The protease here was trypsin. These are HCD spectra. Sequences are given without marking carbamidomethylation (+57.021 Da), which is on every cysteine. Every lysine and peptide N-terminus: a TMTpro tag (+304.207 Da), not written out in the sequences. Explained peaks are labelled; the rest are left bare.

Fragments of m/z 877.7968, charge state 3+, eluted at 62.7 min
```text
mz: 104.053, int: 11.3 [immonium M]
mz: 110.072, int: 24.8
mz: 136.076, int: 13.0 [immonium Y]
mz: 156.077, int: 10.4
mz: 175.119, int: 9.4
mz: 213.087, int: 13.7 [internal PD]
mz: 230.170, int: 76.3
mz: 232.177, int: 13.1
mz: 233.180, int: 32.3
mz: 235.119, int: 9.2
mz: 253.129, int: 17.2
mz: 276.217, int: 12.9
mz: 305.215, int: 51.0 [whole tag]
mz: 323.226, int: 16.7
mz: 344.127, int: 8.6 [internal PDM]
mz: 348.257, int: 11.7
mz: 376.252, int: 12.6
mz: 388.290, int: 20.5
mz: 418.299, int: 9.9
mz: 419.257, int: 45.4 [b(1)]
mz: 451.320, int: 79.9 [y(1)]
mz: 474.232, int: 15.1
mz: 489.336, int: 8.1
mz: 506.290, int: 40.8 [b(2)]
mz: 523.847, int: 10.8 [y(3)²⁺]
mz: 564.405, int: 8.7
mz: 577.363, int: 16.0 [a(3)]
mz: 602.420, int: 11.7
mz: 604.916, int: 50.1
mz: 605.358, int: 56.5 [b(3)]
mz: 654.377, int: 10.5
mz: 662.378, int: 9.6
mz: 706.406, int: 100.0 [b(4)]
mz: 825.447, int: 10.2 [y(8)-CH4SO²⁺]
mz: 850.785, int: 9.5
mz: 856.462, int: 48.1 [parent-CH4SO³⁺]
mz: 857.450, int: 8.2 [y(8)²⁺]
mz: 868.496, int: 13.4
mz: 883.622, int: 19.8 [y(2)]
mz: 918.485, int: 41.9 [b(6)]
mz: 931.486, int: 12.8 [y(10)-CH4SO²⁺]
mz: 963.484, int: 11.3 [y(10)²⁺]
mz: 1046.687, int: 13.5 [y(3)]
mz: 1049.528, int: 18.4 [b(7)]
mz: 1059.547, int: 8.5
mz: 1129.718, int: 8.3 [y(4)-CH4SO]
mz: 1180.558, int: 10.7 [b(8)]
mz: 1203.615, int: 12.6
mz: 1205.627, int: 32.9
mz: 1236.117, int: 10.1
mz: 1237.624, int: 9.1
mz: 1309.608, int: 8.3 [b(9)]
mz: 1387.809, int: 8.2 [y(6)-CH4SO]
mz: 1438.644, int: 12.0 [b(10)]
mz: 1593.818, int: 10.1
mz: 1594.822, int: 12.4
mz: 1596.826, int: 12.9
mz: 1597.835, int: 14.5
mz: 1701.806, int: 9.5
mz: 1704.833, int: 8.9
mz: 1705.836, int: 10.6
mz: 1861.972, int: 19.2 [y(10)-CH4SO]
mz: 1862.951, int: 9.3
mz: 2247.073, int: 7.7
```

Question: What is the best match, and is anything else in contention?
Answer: NSVTPDMMEEM(ox)YKK, probability 98%